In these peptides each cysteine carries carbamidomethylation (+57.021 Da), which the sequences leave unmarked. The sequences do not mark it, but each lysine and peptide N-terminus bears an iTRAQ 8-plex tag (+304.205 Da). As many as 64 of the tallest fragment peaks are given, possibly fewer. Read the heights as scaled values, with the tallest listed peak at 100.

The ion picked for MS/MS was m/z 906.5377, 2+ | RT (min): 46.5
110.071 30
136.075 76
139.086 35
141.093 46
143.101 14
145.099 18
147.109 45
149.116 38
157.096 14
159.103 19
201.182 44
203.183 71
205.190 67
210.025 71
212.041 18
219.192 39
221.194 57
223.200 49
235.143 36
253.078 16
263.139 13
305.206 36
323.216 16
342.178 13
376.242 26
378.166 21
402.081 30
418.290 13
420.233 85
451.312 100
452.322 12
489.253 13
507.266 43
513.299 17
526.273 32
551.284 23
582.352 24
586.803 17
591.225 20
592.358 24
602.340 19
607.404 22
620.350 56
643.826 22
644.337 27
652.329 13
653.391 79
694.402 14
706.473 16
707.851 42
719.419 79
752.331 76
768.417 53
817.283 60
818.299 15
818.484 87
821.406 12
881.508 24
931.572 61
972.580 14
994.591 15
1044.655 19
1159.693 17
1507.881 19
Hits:
1. DSIVVIIN[+0.9840]AMK - secure
Calculated mass: 1811.0688 Da | Mass error: -4.4 ppm | Explained intensity: 36% | Cleavages seen: 10 of 10 | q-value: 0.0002 | Source protein: Uncharacterized protein (C7M84_002121, A0A423TRU5) | Residues: 303-313 | Organism: Penaeus vannamei | Observed mass: 1811.061 Da | Order not shown by the fragments: none
Interpreted peaks:
420.233,b1
451.312,y1
489.253,b2-H2O
507.266,b2
582.352,y2
592.358,a3
602.340,b3-H2O
620.350,b3
653.391,y3
719.419,b4
768.417,y4
818.484,b5
881.508,y5
931.572,b6
994.591,y6
1044.655,b7
1159.693,b8

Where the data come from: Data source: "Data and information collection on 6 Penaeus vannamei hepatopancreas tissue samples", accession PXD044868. Source species: Penaeus vannamei. Sample details: material: hepatopancreas; treatment: white spot syndrome virus infection; time: 12 h post infection. Protein cleavage by trypsin. The instrument used was Q Exactive HF.